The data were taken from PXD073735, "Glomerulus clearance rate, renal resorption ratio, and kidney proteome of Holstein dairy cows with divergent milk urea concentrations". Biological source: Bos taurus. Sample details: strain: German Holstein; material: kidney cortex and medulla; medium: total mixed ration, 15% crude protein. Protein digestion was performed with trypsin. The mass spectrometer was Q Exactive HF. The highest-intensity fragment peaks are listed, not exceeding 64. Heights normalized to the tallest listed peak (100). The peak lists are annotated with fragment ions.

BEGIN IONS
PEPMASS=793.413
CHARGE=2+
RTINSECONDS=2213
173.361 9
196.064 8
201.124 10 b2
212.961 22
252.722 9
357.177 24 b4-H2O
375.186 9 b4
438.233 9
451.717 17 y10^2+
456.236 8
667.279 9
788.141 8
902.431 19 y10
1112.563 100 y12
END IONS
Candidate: VTSSVPLPSGGTSSPGR (90%)
Mods: none; Theoretical neutral mass: 1584.8107 Da; Explained intensity: 69%; Source protein: Sorting nexin-17 (SNX17, Q5EA77); Position in protein: 323-339; Protein's organism: Bos taurus; Neutral mass: 1584.811 Da